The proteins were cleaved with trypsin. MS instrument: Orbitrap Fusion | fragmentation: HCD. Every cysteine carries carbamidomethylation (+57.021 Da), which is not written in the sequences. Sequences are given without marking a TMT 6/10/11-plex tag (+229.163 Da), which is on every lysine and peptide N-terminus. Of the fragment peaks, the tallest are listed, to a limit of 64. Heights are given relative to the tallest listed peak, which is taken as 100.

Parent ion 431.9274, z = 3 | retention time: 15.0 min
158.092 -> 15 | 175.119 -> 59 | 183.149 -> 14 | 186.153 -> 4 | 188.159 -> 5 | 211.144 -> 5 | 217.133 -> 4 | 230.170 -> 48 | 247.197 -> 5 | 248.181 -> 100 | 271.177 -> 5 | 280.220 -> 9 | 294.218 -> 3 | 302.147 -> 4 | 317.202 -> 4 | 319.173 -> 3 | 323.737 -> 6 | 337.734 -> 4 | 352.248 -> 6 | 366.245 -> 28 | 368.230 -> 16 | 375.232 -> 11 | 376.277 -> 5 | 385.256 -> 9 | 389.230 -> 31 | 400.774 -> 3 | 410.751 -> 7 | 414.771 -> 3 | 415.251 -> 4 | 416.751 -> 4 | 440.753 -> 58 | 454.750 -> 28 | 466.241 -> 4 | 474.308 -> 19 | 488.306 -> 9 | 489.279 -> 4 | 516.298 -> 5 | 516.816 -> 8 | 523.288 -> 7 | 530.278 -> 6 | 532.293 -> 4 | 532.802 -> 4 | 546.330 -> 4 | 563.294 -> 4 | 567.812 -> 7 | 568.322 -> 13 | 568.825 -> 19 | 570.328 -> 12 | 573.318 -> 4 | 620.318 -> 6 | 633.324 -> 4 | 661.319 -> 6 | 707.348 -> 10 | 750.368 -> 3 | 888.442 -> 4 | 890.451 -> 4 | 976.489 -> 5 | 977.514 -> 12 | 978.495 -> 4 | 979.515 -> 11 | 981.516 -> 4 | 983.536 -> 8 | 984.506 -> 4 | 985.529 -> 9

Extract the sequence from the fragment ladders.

The precursor is at m/z 431.9274, its charge is 3+, and its neutral mass is 1292.760 Da.

The y ladder begins at 19.018 (water plus a proton) and is read from the C-terminus:
y1 175.119: +156.101 = R
y3 319.173: +144.054 = perhaps G + S (order unknown)
y4 466.241: +147.068 = F
y5 563.294: +97.053 = P
y6 620.318: +57.024 = G
y7 707.348: +87.030 = S
End of the y ladder to MH+: 586.42 = K(+229.16) with the terminal +229.16

Sequence with mass gaps: KSGPF{144.054}R.

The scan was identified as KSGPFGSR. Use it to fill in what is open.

- GS: calculated 144.053, observed 144.054
Peptide mass: 1292.761 Da (calculated).

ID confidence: 0.99
Assignments:
175.119,y1
230.170,cleaved tag
366.245,b3++
158.092,y1-NH3
707.348,y7
488.306,b5++
516.816,b6++
620.318,y6
563.294,y5
302.147,y3-NH3
337.734,b2++
466.241,y4
319.173,y3
414.771,b4++
294.218,b1++